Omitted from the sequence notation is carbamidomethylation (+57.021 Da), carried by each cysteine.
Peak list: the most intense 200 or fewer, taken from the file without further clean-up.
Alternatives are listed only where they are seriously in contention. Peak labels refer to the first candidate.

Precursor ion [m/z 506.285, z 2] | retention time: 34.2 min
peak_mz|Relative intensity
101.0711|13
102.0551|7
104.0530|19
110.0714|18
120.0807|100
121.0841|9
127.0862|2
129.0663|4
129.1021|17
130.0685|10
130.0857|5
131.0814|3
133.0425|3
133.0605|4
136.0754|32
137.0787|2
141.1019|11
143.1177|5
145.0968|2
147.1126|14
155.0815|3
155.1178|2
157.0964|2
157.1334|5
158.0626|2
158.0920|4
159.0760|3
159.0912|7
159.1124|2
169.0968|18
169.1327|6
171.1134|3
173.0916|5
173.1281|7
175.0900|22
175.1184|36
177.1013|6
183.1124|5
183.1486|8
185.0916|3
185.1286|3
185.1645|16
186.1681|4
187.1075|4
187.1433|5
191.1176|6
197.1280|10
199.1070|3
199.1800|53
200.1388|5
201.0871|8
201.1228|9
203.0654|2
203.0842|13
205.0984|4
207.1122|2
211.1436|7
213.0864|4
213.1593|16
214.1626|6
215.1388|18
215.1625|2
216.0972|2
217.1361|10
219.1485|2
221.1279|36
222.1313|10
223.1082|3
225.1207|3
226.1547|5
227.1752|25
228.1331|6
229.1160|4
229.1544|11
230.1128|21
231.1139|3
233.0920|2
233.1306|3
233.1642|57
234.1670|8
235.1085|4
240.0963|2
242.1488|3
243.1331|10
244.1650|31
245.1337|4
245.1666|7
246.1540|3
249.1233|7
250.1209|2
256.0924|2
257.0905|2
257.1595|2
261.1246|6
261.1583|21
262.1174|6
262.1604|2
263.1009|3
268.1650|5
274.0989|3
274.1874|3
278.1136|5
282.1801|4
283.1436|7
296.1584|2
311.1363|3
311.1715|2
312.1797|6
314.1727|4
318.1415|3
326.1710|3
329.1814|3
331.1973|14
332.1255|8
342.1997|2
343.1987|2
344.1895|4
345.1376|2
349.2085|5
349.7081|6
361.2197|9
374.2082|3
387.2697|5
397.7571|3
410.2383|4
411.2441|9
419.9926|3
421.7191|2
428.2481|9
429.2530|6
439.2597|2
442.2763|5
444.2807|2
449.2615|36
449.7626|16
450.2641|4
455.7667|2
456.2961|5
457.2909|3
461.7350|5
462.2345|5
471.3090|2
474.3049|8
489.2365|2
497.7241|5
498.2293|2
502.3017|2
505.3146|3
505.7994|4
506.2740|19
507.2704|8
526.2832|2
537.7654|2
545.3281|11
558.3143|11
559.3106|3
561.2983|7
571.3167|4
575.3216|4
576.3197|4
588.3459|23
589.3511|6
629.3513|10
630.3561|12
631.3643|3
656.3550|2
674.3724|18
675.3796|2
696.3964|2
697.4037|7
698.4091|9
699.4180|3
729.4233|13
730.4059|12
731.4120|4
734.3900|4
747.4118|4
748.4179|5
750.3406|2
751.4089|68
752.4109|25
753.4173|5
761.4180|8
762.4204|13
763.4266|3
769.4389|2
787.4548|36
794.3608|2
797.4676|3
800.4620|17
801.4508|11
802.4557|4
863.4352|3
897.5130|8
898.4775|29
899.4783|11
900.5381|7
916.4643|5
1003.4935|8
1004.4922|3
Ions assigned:
m/z 120.08: imm(F)
m/z 121.08: imm(F) isotope
m/z 136.08: imm(Y)
m/z 137.08: imm(Y) isotope
m/z 158.09: y1-NH3
m/z 175.12: y1
m/z 233.16: a2
m/z 234.17: a2 isotope
m/z 257.16: y2-NH3
m/z 261.16: b2
m/z 262.16: b2 isotope
m/z 274.19: y2
m/z 344.19: y3-NH3
m/z 361.22: y3
m/z 456.30: y4-H2O
m/z 474.30: y4
m/z 571.32: y5-NH3
m/z 588.35: y5
m/z 589.35: y5 isotope
m/z 734.39: y6-NH3
m/z 751.41: y6
m/z 752.41: y6 isotope
m/z 753.42: y6 2nd isotope
m/z 898.48: y7
m/z 899.48: y7 isotope
Proposed sequence: IFYNLSVR, 99%
Elemental formula: C48H74N12O12 | Explained intensity: 28% | Bonds covered: 7 of 7 | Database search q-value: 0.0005 | Neutral mass: 1010.555 Da
Probably mixed in: IPAVQDLVR [z=2] - b2 211.14, b3 282.18, y3 387.27, y4 502.30, y5 630.36, y6 729.42, y7 800.46, y8 897.51

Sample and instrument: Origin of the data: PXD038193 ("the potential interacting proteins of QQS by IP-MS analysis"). Sample source (organism): Arabidopsis thaliana. The study looks for proteins that interact with QQS in Arabidopsis anthers at flower stages 12-15. Anthers from plants overexpressing tagged QQS (35S:QQS-Flag or 35S:QQS-GFP) and from wild type were immunoprecipitated with anti-FLAG or anti-GFP and analysed by MS. Wild type serves as the background control for each tag. The sample: material: anthers; time: flower stage 12-15; genotype: wild type; extract: anti-FLAG immunoprecipitation. The protein sample was treated with trypsin for digestion. Setup: LTQ, HCD.